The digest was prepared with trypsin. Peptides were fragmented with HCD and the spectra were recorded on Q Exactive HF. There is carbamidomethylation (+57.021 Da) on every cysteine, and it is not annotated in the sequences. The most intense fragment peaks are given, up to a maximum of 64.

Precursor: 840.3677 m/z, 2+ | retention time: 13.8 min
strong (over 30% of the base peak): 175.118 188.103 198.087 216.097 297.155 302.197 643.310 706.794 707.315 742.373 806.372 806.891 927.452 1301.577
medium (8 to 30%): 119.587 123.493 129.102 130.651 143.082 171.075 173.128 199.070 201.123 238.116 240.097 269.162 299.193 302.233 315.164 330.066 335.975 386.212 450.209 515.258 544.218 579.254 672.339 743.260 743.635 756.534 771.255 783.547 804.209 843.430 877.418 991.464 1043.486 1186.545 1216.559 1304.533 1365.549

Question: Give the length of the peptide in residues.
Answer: It contains 15 residues.

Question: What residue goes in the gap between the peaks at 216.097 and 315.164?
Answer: The spacing comes out at 99.067. That corresponds to valine (V), residue mass 99.068.

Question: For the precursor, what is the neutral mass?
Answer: The neutral mass is 1678.721 Da, from (m/z − 1.00728) × 2.

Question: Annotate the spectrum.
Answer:
int TV-CO	173.13
y1	175.12
a2	188.10
b2-H2O	198.09
b2-NH3	199.07
int TV	201.12
b2	216.10
b3-H2O	297.16
b3	315.16
y3-CH4SO	386.21
y3	450.21
y4-CH4SO	515.26
y4	579.25
y5-CH4SO	643.31
y5	707.32
y6	806.37
y7	877.42
y8	991.46
y11-CH4SO	1186.55
y12	1365.55

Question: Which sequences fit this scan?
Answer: NTVDGSDNAVQEM(ox)QR - very high